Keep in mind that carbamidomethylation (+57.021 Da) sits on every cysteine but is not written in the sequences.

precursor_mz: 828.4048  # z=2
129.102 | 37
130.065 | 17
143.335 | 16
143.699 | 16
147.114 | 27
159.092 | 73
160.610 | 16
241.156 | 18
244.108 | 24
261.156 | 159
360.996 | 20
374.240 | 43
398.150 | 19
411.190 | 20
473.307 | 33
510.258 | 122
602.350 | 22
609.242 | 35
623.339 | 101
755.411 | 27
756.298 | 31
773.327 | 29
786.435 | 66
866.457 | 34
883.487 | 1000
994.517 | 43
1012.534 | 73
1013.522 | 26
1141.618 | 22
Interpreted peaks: 147.114 [y1 +K], 261.156 [y2 +N], 374.240 [y3 +I], 473.307 [y4 +V], 602.350 [y5 +E], 786.435 [y7 +PS], 883.487 [y8 +P], 1012.534 [y9 +E], 244.108 [b2 +WG], 773.327 [b7], 129.102 [y1-H2O], 866.457 [y8-NH3], 994.517 [y9-H2O], 756.298 [b7-NH3], 411.190 [int. EPPS], 510.258 [int. PPSEV], 623.339 [int. PPSEVI], 159.092 [imm. W]
Top hit: WGTGNQEPPSEVINK
Confidence in the match: 0.99
Lower-ranked matches: -
Modified residues: none | Calculated mass: 1654.7951 Da | Precursor mass error: -0.0 ppm | Bond coverage: 9 of 14 | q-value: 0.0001 | Protein: J domain-containing protein (LOC113497583, A0A7E5VXB8) | Location: 150-164 | Species: Trichoplusia ni | Precursor neutral mass: 1654.795 Da | Order not fixed by the main ion series: W1-G2, T3-Q6, P9-S10

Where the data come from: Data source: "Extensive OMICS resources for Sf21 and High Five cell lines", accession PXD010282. Organisms in this study: Spodoptera frugiperda and Trichoplusia ni. The sample: strain: High Five; material: cells; extract: tryptic peptides, high pH reversed-phase prefractionated; method: MaxQuant Andromeda peak list, HCD FTMS. The protease used was trypsin. Multiply charged fragments may be listed at their singly charged m/z, since the data were charge-deconvoluted.